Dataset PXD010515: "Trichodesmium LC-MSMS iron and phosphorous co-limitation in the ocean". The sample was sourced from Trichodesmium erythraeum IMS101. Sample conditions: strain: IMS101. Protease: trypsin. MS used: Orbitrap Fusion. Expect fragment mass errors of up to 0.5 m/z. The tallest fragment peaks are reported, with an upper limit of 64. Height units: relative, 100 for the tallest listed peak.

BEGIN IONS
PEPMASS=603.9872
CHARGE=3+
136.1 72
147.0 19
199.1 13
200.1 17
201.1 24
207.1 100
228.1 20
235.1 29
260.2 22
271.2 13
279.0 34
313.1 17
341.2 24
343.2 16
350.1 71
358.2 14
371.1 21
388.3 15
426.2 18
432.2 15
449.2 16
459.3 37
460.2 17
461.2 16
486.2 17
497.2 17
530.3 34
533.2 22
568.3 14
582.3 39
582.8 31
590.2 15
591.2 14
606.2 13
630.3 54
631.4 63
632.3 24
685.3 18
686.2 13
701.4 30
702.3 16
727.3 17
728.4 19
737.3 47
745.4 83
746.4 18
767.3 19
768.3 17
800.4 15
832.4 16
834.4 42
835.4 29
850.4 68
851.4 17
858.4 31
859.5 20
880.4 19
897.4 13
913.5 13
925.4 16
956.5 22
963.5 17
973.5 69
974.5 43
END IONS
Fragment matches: y1 +K (147.0), y4 +GNN (432.2), y5 +T (533.2), y6 +P (630.3), y7 +A (701.4), y8 +V (800.4), y9 +I (913.5), b2 +QA (200.1), b6 (685.3), b8 +VL (897.4), b8^2+ (449.2), y3-NH3 (358.2), b7-NH3 (767.3), b16^2+ or y16-H2O^2+ (832.4), y7 isotope (702.3)
Candidates, best first:
  QAQENNVLIVAPTGNNK 90%
Modifications: none
Precursor error: +0.9 ppm
Backbone bonds with an ion: 9 of 16
Taxon: Trichodesmium erythraeum